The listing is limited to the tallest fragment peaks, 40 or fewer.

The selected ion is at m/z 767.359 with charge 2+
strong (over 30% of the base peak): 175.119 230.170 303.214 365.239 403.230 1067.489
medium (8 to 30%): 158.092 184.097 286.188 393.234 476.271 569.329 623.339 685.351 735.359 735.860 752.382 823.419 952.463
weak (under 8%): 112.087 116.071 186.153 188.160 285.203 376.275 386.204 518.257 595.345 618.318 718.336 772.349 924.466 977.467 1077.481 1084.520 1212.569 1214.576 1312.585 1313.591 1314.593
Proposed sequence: [TMT6plex]-YM[Oxidation]FEAEDK[Succinyl]R
Confidence: fairly high
Modifications: a TMT 6/10/11-plex tag on the N-terminus, oxidation on M2 and succinylation on K8; Chemical formula: C64[13C]4H101N14[15N]O23S; Theoretical neutral mass: 1532.7020 Da; Bonds covered: 5 of 8; Protein's organism: Mus musculus; Order not shown by the fragments: M2-E4, A5-E6
Peak labels: 112.087 = imm R-NH3 | 158.092 = y1-NH3 | 175.119 = y1 | 230.170 = whole tag | 365.239 = a1 | 386.204 = y2-NH3 | 393.234 = b1 | 403.230 = y2 | 476.271 = b2-CH4SO | 518.257 = y3 | 623.339 = b3-CH4SO | 718.336 = y5 | 735.359 = precursor-CH4SO 2+ | 735.860 = precursor-CH4SO 2+ M+1 | 752.382 = b4-CH4SO | 823.419 = b5-CH4SO | 952.463 = b6-CH4SO | 1067.489 = b7-CH4SO | 1077.481 = y8-CH4SO

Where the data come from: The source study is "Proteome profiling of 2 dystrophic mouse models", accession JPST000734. Organism(s): Mus musculus. Digestion enzyme: trypsin. Fragmentation: HCD; instrument: Q Exactive.